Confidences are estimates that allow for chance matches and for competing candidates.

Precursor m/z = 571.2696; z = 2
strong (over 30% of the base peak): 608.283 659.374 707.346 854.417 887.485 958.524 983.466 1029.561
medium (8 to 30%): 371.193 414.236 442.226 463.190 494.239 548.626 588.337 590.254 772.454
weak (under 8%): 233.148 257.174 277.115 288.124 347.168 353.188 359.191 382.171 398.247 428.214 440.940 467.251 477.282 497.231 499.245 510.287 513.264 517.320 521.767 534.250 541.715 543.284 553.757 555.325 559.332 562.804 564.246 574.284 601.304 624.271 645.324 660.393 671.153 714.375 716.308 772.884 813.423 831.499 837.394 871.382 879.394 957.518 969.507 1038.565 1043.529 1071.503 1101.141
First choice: ASEFVNFDGR
Conf.: 99%
Alternatives: none close
Modifications: none | Calculated monoisotopic mass: 1140.5200 Da | Error: +4.1 ppm | Intensity explained: 28% | Bond coverage: 6 of 9 | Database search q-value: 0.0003 | Order not fixed by the main ion series: A1-S2, D8-R10
Marked peaks: y7 = 854.42, y6 = 707.35, y5 = 608.28, y8 = 983.47, y4 = 494.24, y3 = 347.17, b3 = 288.12, b5 = 534.25, y7-NH3 = 837.39
Further peaks fit a co-eluting peptide: LAADLAAEGIAK [z=2] - b4 = 371.19, y6 = 588.34, y7 = 659.37, y8 = 772.45, y9 = 887.49, y10 = 958.52, y11 = 1029.56

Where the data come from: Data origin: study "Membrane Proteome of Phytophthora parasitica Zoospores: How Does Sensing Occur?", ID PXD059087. The sample analysed here came from Phytophthora nicotianae. Sample details: material: zoospore flagella membrane fraction; time: zoospore stage; medium: V8 liquid medium, then 2% water agar for 7 days, zoospores released in water; extract: membrane-enriched (Mem-PER), SDS-PAGE gel band in-gel tryptic digest. Digest: trypsin. The spectra were recorded on timsTOF Pro.